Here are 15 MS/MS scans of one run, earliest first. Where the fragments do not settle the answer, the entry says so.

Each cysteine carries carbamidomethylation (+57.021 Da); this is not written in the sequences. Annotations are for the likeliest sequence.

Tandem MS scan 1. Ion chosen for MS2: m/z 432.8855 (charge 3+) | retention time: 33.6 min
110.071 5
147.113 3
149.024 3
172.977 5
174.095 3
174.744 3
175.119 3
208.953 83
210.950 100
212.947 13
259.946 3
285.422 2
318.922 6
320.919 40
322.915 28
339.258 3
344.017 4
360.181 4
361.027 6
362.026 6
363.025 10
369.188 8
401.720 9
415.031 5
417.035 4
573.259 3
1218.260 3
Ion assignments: no ion series assigned
What it could be: unassigned

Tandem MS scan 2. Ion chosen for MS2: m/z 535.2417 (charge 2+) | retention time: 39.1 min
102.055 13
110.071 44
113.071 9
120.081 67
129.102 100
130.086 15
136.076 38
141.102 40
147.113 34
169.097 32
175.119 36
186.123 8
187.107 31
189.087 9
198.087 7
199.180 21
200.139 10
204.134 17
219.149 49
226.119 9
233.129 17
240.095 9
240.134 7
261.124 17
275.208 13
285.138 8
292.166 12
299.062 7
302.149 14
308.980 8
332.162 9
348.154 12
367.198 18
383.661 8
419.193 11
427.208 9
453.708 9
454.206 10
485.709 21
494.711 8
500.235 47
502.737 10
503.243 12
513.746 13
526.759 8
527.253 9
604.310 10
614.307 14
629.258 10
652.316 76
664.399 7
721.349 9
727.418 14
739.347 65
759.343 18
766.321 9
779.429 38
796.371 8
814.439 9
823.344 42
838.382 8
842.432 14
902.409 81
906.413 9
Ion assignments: 147.113: y1, 204.134: y2, 367.198: y3, 629.258: y5, 766.321: y6, 383.661: y6 2+, 823.344: y7, 485.709: y8 2+, 129.102: y1-H2O, 130.086: y1-NH3, 186.123: y2-H2O, 187.107: y2-NH3, 759.343: y7-CH4SO, 906.413: y8-CH4SO, 453.708: y8-CH4SO 2+, 219.149: a2, 503.243: parent-CH4SO 2+, 110.071: immonium H, 120.081: immonium F, 136.076: immonium Y, 454.206: y8-CH4SO 2+ M+1
What it could be:
- VFGHM(ox)DYGK (very high, 98%)
Modifications: oxidation on M5
Monoisotopic mass: 1068.4699 Da
Residues the ladder does not order: M5-D6

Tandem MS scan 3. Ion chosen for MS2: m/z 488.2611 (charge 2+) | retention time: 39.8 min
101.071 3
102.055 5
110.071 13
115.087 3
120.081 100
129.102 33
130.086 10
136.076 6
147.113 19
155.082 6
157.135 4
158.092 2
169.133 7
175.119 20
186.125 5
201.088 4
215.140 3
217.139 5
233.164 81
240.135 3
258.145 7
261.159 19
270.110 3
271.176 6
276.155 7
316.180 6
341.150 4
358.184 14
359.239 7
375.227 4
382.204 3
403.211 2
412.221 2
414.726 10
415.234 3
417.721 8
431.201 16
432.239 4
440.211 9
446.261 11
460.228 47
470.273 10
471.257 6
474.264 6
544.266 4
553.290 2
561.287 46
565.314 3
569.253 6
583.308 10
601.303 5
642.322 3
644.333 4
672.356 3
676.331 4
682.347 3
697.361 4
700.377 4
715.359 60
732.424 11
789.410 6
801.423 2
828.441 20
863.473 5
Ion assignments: no ion series assigned
What it could be: unidentified

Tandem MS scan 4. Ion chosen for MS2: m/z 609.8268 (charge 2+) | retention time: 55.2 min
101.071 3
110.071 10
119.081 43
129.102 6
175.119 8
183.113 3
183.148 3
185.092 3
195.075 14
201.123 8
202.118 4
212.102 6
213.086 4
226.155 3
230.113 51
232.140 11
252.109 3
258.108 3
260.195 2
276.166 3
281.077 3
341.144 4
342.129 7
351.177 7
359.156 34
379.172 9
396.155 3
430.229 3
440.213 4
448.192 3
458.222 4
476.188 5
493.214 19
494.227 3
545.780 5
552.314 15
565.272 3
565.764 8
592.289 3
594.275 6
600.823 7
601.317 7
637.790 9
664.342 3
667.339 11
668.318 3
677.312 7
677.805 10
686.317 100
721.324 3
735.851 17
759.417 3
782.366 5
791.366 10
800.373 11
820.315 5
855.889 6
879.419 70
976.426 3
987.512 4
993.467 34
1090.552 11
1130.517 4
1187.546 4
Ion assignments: no ion series assigned
What it could be: unidentified
Some peaks fit a peptide that may have been co-isolated: TQEVPSGHNPDDYITR (3+), giving 175.119: y1, 230.113: b2, 276.166: y2, 359.156: b3, 458.222: b4, 552.314: y4, 667.339: y5, 782.366: y6, 879.419: y7, 993.467: y8, 1130.517: y9, 1187.546: y10

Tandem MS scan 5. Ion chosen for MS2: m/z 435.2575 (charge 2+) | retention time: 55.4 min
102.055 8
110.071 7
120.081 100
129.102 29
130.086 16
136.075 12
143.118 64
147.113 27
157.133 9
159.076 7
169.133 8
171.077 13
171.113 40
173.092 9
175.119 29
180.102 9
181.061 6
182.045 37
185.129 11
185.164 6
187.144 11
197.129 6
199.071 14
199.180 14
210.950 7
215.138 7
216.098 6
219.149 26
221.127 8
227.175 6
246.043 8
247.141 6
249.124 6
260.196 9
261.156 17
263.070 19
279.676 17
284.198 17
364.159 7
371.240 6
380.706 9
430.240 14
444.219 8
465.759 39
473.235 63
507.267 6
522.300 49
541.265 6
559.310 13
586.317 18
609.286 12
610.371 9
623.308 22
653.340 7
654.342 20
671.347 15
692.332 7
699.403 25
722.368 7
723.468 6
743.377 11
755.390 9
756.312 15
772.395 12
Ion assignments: 147.113: y1, 261.156: y2, 473.235: y4, 586.317: y5, 699.403: y6, 171.113: b2, 284.198: b3, 129.102: y1-H2O, 130.086: y1-NH3, 143.118: a2
What it could be:
- AVLLPDNK (high, 85%)
- other (very low, 15%)
Modifications: none
Monoisotopic mass: 868.5018 Da
Residues the ladder does not order: A1-V2, P5-D6

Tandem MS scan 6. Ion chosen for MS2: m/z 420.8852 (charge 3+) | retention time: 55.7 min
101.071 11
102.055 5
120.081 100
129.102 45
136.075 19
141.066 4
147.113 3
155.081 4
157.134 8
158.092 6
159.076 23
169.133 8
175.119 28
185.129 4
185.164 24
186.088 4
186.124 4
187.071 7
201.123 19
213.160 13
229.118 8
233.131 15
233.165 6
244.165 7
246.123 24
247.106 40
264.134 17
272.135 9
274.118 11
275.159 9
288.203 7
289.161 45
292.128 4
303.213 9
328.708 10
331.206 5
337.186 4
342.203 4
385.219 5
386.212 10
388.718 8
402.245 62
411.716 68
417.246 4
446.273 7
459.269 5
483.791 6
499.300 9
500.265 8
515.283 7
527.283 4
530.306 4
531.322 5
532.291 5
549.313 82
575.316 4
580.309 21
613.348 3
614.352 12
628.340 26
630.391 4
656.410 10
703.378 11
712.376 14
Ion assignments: 175.119: y1, 289.161: y2, 386.212: y3, 500.265: y4, 613.348: y5, 158.092: y1-NH3, 272.135: y2-NH3, 120.081: immonium F
What it could be:
- LWFSNLNPNR (low, 45%)
- TVAVVDDDASLR (very low, 20%)
- other (very low, 35%)
More than one peptide fits the precursor and some of the fragments.

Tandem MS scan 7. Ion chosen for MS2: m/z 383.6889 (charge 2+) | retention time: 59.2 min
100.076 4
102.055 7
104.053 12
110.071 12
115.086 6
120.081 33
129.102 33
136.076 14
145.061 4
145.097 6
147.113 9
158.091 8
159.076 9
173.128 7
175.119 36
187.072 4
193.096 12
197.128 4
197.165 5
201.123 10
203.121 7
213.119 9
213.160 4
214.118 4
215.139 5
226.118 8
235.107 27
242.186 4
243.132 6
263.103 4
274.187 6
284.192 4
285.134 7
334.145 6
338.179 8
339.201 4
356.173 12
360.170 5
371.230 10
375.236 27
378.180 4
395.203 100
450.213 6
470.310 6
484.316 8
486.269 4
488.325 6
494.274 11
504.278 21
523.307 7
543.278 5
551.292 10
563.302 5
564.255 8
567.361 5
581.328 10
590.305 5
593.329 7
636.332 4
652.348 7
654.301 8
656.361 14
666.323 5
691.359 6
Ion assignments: no ion series assigned
What it could be: unidentified

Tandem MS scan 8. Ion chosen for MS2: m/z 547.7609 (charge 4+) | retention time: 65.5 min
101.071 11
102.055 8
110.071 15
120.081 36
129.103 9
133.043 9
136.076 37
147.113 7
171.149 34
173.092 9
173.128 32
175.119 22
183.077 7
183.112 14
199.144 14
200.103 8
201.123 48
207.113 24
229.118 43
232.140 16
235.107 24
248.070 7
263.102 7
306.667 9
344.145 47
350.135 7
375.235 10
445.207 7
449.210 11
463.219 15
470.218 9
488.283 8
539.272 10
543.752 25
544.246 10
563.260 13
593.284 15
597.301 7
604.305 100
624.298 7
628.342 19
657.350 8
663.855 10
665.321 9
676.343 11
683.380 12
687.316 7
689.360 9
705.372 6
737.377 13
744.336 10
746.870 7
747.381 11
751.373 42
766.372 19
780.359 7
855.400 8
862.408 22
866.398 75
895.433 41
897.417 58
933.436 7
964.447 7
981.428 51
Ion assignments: 175.119: y1, 232.140: y2, 470.218: y8 2+, 543.752: y9 2+, 593.284: y10 2+, 687.316: y12 2+, 744.336: y13 2+, 463.219: y17 4+, 306.667: b6-H2O 2+, 101.071: a1, 110.071: immonium H, 120.081: immonium F, 136.076: immonium Y
What it could be:
- QPLPGHANGMVFSAYDRDGR (high, 90%)
Modifications: none
Monoisotopic mass: 2187.0280 Da
Residues the ladder does not order: Q1-L3, P4-A7, G9-M10, S13-D18
Likely interfering peptide: LDDFGGDISR (2+), giving 229.118: b2, 344.145: b3, 375.235: y3, 604.305: y6, 751.373: y7, 866.398: y8, 981.428: y9

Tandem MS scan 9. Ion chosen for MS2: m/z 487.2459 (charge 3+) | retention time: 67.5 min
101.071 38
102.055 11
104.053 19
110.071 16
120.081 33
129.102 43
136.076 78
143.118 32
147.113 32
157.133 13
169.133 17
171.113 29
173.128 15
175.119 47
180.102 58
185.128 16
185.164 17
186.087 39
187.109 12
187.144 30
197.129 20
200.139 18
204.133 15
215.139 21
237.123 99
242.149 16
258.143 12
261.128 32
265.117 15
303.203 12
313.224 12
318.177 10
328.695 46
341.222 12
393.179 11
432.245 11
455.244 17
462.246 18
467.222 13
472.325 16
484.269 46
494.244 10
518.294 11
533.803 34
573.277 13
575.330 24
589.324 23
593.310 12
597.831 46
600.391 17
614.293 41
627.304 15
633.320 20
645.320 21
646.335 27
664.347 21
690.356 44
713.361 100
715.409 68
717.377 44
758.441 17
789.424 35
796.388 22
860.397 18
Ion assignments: 147.113: y1, 318.177: y3, 518.294: y5, 633.320: y6, 796.388: y7, 494.244: b4, 593.310: b5, 664.347: b6, 129.102: y1-H2O, 646.335: b6-H2O, 104.053: immonium M, 120.081: immonium F, 136.076: immonium Y
What it could be:
- KFSMVAYDSLGNK (high, 95%)
Modifications: none
Monoisotopic mass: 1458.7177 Da
Residues the ladder does not order: K1-M4, S9-L10, G11-N12

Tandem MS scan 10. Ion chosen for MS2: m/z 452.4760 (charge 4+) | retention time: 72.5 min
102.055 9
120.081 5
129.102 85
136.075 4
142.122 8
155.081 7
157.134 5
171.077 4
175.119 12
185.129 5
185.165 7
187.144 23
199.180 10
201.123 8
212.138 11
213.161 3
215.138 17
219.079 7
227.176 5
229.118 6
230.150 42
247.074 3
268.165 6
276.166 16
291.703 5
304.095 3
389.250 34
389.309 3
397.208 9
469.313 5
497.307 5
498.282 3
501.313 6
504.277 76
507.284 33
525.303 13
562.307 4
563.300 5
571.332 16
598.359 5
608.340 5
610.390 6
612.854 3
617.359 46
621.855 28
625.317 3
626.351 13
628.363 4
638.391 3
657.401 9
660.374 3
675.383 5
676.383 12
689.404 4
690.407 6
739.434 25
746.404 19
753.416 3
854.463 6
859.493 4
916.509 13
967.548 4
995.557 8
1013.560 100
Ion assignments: no ion series assigned
What it could be: unidentified
Some peaks fit a peptide that may have been co-isolated: ITKPGLELDLTR (3+), giving 175.119: y1, 215.138: b2, 276.166: y2, 389.250: y3, 497.307: b5, 504.277: y4, 610.390: b6, 617.359: y5, 739.434: b7, 746.404: y6, 859.493: y7, 916.509: y8, 967.548: b9, 1013.560: y9

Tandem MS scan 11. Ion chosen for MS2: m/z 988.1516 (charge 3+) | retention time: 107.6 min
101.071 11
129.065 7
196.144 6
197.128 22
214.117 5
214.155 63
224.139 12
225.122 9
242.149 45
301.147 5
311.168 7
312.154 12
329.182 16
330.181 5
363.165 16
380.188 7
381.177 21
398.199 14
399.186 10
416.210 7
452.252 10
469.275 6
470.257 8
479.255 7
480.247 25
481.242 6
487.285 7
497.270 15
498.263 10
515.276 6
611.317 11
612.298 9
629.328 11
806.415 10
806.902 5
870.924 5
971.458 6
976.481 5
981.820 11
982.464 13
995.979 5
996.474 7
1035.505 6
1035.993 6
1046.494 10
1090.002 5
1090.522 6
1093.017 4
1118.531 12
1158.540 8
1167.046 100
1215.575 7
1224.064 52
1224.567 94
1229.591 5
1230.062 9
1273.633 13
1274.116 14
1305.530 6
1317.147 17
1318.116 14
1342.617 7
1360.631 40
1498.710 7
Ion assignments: no ion series assigned
What it could be: no peptide assigned

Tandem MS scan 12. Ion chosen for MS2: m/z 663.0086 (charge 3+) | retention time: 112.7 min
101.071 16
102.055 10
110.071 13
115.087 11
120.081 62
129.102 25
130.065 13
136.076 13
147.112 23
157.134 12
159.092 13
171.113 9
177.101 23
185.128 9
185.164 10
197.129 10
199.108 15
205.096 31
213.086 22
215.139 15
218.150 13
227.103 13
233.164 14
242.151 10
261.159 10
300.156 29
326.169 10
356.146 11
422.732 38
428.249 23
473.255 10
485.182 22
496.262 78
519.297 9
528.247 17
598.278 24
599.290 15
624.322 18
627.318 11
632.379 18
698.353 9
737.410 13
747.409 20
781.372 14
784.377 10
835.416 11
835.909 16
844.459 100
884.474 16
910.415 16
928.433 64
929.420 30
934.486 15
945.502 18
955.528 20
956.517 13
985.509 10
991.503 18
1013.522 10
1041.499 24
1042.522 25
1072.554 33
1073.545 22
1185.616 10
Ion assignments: 496.262: y4, 624.322: y5, 737.410: y6, 884.474: y7, 985.509: y8, 1072.554: y9, 1185.616: y10, 835.416: y14 2+, 205.096: b2, 177.101: a2, 356.146: internal-PEE, 101.071: immonium Q, 102.055: immonium E, 110.071: immonium H, 120.081: immonium F
What it could be:
- GFIPEEEISTFLQPHSR (high, 90%)
Modifications: none
Monoisotopic mass: 1985.9847 Da
Residues the ladder does not order: G1-F2, P4-E7, P14-R17
Likely interfering peptide: LFAHEWSGITPDIMAVAK (3+), giving 147.112: y1, 218.150: y2, 261.159: b2, 519.297: y5, 632.379: y6, 747.409: y7, 784.377: b6, 844.459: y8, 928.433: b8, 945.502: y9

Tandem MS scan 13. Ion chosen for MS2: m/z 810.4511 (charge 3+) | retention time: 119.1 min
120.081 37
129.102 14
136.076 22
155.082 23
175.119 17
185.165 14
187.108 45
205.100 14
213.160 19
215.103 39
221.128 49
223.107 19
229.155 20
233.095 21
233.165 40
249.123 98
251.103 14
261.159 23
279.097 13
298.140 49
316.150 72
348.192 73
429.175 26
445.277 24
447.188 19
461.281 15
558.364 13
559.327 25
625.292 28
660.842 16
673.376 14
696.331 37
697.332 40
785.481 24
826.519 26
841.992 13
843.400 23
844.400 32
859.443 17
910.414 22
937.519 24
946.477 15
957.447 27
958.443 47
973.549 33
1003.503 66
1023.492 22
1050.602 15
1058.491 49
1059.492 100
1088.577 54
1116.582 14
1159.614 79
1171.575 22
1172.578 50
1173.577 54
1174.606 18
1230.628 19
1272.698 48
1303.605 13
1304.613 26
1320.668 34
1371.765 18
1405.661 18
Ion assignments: 175.119: y1, 826.519: y7, 841.992: y16 2+, 279.097: b2, 1172.578: b10-NH3, 251.103: a2, 136.076: immonium Y, 1173.577: b10-NH3 M+1
What it could be:
- YDLNQLLTLDSAAGKPLILTNR (low, 45%)
- other (low, 55%)
Likely interfering peptide: DVTMLTNFASDTFR (2+), giving 215.103: b2, 316.150: b3, 447.188: b4, 625.292: y5, 696.331: y6, 843.400: y7, 957.447: y8, 1058.491: y9, 1171.575: y10

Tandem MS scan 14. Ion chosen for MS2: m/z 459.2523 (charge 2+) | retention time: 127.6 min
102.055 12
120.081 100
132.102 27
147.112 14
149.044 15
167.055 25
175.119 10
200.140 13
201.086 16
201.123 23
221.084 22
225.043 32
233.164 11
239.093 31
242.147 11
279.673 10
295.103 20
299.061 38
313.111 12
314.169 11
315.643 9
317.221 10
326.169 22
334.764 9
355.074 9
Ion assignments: no ion series assigned
What it could be: not identified

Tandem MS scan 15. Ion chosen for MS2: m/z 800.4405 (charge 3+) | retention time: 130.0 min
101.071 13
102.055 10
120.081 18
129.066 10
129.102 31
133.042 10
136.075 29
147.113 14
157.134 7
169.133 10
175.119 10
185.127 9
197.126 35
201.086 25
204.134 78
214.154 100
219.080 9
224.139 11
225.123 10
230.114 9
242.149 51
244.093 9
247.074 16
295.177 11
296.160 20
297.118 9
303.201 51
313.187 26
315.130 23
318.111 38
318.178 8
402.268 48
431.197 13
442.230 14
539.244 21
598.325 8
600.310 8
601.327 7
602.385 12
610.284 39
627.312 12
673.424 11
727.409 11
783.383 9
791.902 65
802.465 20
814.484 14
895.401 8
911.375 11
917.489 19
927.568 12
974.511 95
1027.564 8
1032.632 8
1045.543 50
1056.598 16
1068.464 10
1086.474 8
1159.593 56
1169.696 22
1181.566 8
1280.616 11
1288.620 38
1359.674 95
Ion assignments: no ion series assigned
What it could be: no peptide assigned
Some peaks fit a peptide that may have been co-isolated: QIAENAGDEASIVVGK (2+), giving 147.113: y1, 204.134: y2, 242.149: b2, 303.201: y3, 313.187: b3, 402.268: y4, 442.230: b4, 602.385: y6, 627.312: b6, 673.424: y7, 802.465: y8, 917.489: y9, 974.511: y10, 1086.474: b11, 1159.593: y12, 1359.674: y14

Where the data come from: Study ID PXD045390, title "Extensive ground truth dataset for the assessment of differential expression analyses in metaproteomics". FASP (pure cultures, matrix 1) or S-Trap (matrices 2, 3) lysis and tryptic digestion, C18 desalting; peptides mixed at defined ratios; 1 µg on 75 cm C18 nanoLC, 140 min gradient, Orbitrap Exploris 480 DDA top15. The digesting enzyme was trypsin. Peptides were fragmented with HCD and the spectra were recorded on Orbitrap Exploris 480.